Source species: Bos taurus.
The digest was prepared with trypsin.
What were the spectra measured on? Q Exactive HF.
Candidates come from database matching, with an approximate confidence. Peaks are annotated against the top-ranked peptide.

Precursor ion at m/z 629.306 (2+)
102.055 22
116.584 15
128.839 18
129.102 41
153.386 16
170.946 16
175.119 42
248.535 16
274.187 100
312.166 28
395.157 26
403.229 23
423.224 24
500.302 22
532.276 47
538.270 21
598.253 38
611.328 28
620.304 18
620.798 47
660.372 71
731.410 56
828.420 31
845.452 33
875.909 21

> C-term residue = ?
The residue is arginine (R).

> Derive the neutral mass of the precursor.
That works out to 1256.597 Da: (m/z − 1.00728) × 2.

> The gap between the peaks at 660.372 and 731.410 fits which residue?
The spacing of 71.038 matches alanine (A), whose residue mass is 71.037.

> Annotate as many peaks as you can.
y1 (175.12) | y2 (274.19) | y3 (403.23) | y4 (532.28) | y5 (660.37) | y6 (731.41) | y7 (845.45) | y7++ (423.22) | y9++ (538.27) | b6 (598.25) | y7-NH3 (828.42) | b4-H2O (395.16) | p-H2O++ (620.30) | p-NH3++ (620.80) | imm E (102.06)

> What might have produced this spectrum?
[Gln->pyro-Glu]-QATENAKEEVR
Confidence: 99%
Also possible: none close

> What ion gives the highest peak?
You are looking at y2 at m/z 274.187, which corresponds to the last 2 residues (VR), charge 1+.

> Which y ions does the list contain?
y1, y2, y3, y4, y5, y6, y7 and y9.